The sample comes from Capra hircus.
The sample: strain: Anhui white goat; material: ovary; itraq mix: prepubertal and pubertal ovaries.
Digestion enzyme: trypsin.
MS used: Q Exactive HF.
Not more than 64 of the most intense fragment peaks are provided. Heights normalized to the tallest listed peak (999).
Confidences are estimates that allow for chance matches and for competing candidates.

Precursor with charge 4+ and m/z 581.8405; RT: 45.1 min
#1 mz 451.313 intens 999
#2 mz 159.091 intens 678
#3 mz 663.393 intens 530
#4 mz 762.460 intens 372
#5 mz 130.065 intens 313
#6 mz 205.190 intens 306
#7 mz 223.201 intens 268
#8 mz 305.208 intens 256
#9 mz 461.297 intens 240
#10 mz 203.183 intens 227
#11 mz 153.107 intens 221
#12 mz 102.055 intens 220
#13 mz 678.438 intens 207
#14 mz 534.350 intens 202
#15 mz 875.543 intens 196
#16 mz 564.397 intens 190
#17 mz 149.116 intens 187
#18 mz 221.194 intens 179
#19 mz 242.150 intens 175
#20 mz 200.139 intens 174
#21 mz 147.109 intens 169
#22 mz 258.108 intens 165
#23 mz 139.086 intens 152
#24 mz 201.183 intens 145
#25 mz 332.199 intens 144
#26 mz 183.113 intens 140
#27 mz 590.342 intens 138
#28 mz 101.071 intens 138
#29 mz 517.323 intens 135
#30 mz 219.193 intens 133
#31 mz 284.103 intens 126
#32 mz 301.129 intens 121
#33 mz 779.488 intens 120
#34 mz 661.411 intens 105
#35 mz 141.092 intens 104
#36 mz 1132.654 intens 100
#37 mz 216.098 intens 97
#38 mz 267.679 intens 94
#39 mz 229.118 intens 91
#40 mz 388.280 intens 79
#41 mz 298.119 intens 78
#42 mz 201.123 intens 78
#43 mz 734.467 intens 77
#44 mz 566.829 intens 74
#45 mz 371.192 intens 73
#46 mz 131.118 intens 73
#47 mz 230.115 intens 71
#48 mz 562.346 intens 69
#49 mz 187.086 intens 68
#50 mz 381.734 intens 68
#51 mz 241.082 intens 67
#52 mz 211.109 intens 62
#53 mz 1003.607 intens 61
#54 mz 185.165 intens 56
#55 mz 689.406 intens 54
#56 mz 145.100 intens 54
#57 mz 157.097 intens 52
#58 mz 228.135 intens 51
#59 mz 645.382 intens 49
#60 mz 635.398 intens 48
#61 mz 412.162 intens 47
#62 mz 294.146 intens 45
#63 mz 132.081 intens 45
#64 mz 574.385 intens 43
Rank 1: TK(itraq8)EVIQEWNLTNIK(itraq8) [confident]
Molecular formula: C91[13C]14H174N26[15N]2O30
Mass error: -1.4 ppm
Cleavages seen: 10 of 13
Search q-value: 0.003
Measured neutral mass: 2323.333 Da
Matched peaks: imm(Q) 101.07 | imm(E) 102.06 | imm(W) 159.09 | internal-EV-CO 201.12 | internal-TN 216.10 | internal-EV 229.12 | internal-IQ 242.15 | internal-QE 258.11 | b2++ 267.68 | internal-WN 301.13 | tag ion 305.21 | b3++ 332.20 | internal-IQE 371.19 | b4++ 381.73 | y1 451.31 | b2-NH3 517.32 | b2 534.35 | internal-K(itraq8)E 562.35 | y2 564.40 | b7++ 566.83 | a3 635.40 | b3-H2O 645.38 | y3-NH3 661.41 | b3 663.39 | y3 678.44 | a4 734.47 | b4 762.46 | y4 779.49 | b5 875.54 | b6 1003.61 | b7 1132.65